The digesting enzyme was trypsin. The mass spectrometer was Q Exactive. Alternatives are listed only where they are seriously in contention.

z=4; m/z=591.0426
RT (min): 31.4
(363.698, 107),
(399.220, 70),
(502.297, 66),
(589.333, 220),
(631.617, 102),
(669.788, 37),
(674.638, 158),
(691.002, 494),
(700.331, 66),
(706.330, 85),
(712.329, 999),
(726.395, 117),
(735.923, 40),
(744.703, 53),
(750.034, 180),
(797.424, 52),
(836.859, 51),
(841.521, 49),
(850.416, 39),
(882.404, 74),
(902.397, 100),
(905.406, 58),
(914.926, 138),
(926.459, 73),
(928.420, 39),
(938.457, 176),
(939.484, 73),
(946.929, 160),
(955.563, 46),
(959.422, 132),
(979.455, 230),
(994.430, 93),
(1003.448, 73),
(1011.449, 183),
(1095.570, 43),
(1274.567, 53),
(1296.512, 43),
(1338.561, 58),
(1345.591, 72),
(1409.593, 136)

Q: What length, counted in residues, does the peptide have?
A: 20 residues long.

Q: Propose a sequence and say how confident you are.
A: IILEEM[Oxidation]EREFEEAHSGINAK - firm, 99%

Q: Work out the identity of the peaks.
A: y18+++ 712.329, y17-CH4SO++ 979.455, y6 589.333, y17++ 1011.449, y19+++ 750.034, y16++ 946.929, y17+++ 674.638, y16-CH4SO++ 914.926, y7 726.395, y7++ 363.698, y16+++ 631.617, y15++ 882.404, y9 926.459, y8++ 399.220, y5 502.297, y8 797.424, b9-CH4SO 1095.570

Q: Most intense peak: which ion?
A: mz=712.329; ion=y18+++; description=the last 18 residues (LEEMEREFEEAHSGINAK), charge 3+

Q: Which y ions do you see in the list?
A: y5, y6, y7, y8, y9, y15, y16, y17, y18 and y19.